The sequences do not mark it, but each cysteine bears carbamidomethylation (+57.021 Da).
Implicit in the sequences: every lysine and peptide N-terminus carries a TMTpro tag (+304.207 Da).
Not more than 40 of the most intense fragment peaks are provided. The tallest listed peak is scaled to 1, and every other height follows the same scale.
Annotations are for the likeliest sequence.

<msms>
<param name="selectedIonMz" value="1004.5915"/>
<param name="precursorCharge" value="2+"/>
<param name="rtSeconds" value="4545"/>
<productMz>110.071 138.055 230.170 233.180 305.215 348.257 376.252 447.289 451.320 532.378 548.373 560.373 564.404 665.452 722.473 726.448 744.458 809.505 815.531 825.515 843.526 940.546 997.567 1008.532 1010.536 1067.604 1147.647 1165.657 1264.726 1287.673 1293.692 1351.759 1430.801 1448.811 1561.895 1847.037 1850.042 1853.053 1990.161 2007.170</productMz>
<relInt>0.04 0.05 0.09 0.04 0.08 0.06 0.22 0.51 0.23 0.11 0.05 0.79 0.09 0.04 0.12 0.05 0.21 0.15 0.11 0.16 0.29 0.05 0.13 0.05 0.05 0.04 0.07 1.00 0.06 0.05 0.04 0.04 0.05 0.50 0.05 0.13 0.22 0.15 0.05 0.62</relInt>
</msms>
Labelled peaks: 305.22 -> whole tag; 348.26 -> a1; 376.25 -> b1; 447.29 -> b2; 451.32 -> y1; 532.38 -> a3; 560.37 -> b3; 564.40 -> y2; 665.45 -> y3; 722.47 -> y4; 726.45 -> b5-H2O; 744.46 -> b5; 809.51 -> y5; 815.53 -> a6; 825.52 -> b6-H2O; 843.53 -> b6; 940.55 -> y6; 997.57 -> y7; 1147.65 -> y9-H2O; 1165.66 -> y9; 1264.73 -> y10; 1351.76 -> y11; 1430.80 -> y12-H2O; 1448.81 -> y12; 1561.90 -> y13
Peptide call: AALPSVPAGMSGTLK 0.99
Theoretical neutral mass: 2007.1684 Da; Bonds covered: 13 of 14; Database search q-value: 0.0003; Order taken from the database: P7-A8

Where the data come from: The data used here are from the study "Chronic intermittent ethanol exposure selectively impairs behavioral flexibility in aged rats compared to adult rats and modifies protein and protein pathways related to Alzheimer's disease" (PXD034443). The biological material was derived from Rattus norvegicus. Sample conditions: material: hippocampus; time: young adult (8 weeks old at start); tmt mix: ethanol gavage and water gavage rats; fraction: 15. Cleaved with trypsin. Data acquired on Q Exactive HF.